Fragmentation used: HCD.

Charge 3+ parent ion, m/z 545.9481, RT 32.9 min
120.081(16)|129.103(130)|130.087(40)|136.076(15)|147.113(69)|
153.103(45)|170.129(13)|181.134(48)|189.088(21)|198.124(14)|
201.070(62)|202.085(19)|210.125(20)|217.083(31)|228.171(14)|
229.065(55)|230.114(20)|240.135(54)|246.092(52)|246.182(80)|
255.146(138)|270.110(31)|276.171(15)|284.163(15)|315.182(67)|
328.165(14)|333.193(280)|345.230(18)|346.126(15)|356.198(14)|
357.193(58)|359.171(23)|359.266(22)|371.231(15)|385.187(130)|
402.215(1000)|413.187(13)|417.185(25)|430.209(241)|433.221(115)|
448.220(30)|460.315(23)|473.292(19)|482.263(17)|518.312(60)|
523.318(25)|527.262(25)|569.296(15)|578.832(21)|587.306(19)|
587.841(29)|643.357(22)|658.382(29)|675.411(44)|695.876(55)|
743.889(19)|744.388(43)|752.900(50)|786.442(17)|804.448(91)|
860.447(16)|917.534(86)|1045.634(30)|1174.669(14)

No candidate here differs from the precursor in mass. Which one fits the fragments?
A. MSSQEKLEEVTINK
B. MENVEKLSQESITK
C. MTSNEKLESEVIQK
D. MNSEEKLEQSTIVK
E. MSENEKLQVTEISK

MNSEEKLEQSTIVK, candidate D. Matched b and y ions by option: 2 for A, 2 for B, 2 for C, 14 for D and 8 for E.

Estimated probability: 0.99
Peak identities: y1 at 147.113; y2 at 246.182; y3 at 359.266; y4 at 460.315; y6 at 675.411; y7 at 804.448; y8 at 917.534; y9 at 1045.634; y9²⁺ at 523.318; y10 at 1174.669; y10²⁺ at 587.841; y12²⁺ at 695.876; y13²⁺ at 752.900; b2 at 246.092; y1-H2O at 129.103; y1-NH3 at 130.087; y2-H2O at 228.171; y6-NH3 at 658.382; y7-H2O at 786.442; y10-H2O²⁺ at 578.832; y11-H2O²⁺ at 643.357; y13-H2O²⁺ at 743.889; y13-NH3²⁺ at 744.388; b2-NH3 at 229.065; SEE internal at 346.126; EKL internal at 371.231